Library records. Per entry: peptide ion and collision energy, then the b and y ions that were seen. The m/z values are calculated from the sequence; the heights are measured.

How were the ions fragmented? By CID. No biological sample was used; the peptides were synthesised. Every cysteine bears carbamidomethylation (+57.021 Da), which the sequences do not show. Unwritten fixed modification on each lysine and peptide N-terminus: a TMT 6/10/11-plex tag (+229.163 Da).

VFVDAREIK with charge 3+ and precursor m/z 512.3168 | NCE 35
376.276	50	y1
423.274	929	y5++
459.274	50	b6++
476.307	70	b2
489.360	80	y2
523.795	30	b7++
575.375	40	b3
580.337	20	b8++
603.856	70	y8++
618.402	140	y3
690.402	999	b4
761.440	10	b5

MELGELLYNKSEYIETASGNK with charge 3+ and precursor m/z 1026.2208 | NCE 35
361.211	80	b1
376.276	140	y1
490.253	400	b2
547.340	140	y3
603.337	160	b3
606.327	40	y9++
634.372	340	y4
660.359	190	b4
670.848	20	y10++
705.409	340	y5
789.401	519	b5
806.457	490	y6
825.470	380	b10++
868.987	230	b11++
892.993	160	y12++
902.485	370	b6
933.508	999	b12++
935.500	629	y7
950.015	190	y13++
1015.039	539	b13++
1015.570	609	b7
1031.547	20	y14++
1048.584	250	y8
1071.582	589	b14++
1088.089	160	y15++
1136.103	859	b15++
1144.631	450	y16++
1178.633	220	b8
1186.627	290	b16++
1209.152	70	y17++
1211.647	460	y9
1222.145	220	b17++
1237.663	270	y18++
1265.661	280	b18++
1292.676	150	b9
1294.172	340	b19++
1340.690	150	y10
1351.193	200	b20++
1358.726	260	y20++
1427.722	140	y11
1649.934	30	b10
1784.979	20	y12
1866.008	20	b12

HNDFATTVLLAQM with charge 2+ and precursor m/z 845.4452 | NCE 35
278.117	13	y2
349.154	13	y3
458.230	13	b6++
462.238	26	y4
508.754	39	b7++
558.288	223	b8++
575.322	39	y5
596.299	26	b3
614.830	749	b9++
671.372	460	b10++
674.391	26	y6
706.890	289	b11++
743.367	26	b4
770.920	158	b12++
775.438	13	y7
814.405	999	b5
915.452	26	b6
1016.500	39	b7
1115.568	131	b8
1228.652	118	b9
1341.736	92	b10
1412.774	105	b11

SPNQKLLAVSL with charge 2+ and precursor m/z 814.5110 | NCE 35
317.202	90	b1
318.202	10	y3
486.836	10	y7++
507.311	80	b5++
528.298	30	b3
563.853	290	b6++
620.395	719	b7++
655.913	919	b8++
656.357	589	b4
705.448	999	b9++
748.964	849	b10++
972.665	40	y7
1013.614	30	b5
1100.724	20	y8
1126.698	30	b6
1239.782	30	b7
1310.820	20	b8
1311.820	170	y10